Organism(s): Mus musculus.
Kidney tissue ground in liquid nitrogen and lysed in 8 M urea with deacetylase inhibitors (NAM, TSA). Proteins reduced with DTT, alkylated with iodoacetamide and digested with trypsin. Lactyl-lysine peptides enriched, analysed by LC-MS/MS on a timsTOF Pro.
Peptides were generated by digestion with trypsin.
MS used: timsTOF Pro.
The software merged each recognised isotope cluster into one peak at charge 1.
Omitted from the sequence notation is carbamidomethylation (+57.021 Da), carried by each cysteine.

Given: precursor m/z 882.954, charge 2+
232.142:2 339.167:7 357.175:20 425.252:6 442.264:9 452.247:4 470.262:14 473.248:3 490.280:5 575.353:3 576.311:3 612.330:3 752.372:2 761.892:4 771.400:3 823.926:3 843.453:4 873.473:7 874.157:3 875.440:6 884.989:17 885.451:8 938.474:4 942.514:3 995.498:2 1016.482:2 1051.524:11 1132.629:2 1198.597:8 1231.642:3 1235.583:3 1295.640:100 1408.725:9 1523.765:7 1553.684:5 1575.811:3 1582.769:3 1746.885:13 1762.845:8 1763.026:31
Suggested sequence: ELNLPFGGM[+15.9949]K[+86.0368]SSGIGR
Estimated confidence: 85%
Not ruled out: none
PTMs: oxidation on M9 and hydroxyisobutyrylation on K10
Molecular formula: C76H125N21O25S
Intensity explained: 56%
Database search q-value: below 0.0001
Source protein: 2-aminomuconic semialdehyde dehydrogenase (Aldh8a1, Q8BH00)
Position in protein: 452-467
Protein's organism: Mus musculus
Measured neutral mass: 1763.893 Da
Annotated peaks:
* 232.142 = y2
* 339.167 = b3-H2O
* 357.175 = b3
* 442.264 = a4
* 452.247 = b4-H2O
* 470.262 = b4
* 576.311 = y6
* 761.892 = y14++
* 771.400 = b7
* 1051.524 = y10
* 1198.597 = y11
* 1231.642 = y12-CH4SO
* 1295.640 = y12
* 1408.725 = y13